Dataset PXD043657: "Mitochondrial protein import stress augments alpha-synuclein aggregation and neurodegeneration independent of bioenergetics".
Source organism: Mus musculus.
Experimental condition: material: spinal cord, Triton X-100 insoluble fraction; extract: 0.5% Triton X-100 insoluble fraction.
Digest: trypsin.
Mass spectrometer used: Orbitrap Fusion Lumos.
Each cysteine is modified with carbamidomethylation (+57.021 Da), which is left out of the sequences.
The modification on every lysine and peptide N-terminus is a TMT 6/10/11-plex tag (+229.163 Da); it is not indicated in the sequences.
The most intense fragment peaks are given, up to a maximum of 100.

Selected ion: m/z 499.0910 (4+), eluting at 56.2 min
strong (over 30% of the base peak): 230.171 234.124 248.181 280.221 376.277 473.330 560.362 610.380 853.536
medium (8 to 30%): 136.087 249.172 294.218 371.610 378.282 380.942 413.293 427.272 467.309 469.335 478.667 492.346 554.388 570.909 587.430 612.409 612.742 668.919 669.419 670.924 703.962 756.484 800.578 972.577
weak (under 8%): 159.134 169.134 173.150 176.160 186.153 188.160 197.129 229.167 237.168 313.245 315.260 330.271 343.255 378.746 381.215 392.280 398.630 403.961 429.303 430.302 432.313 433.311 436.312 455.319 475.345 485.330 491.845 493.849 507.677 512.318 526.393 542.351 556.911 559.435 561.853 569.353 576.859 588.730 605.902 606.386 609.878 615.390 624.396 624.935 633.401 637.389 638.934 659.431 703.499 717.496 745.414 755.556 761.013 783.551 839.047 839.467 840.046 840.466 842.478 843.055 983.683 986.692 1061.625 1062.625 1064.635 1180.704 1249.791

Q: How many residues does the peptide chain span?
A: It contains 10 residues.

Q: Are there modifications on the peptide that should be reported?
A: No.

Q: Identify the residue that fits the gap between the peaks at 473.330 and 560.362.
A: Delta = 87.032; match: serine (S) (residue mass 87.032).

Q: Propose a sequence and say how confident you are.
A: {"KPVKPPVSPK": 0.99}

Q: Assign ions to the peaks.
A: cleaved tag at 230.171, y2^2+ at 237.168, b1^2+ at 294.218, y1 at 376.277, y5^2+ at 378.746, b4^3+ at 380.942, internal-PPVS at 381.215, b3^2+ at 392.280, b5^3+ at 413.293, y6^2+ at 427.272, y2-H2O at 455.319, y2 at 473.330, b7^3+ at 478.667, b8^3+ at 507.677, y3-H2O at 542.351, internal-PVK at 554.388, a1 at 559.435, y3 at 560.362, b4^2+ at 570.909, b1 at 587.430, y7^2+ at 605.902, y4 at 659.431, y9^2+ at 703.962, b7^2+ at 717.496, a3 at 755.556, y5 at 756.484, b8^2+ at 761.013, b3 at 783.551, y6 at 853.536

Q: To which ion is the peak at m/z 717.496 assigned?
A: m/z 717.496 = b7^2+; the first 7 residues (KPVKPPV), charge 2+.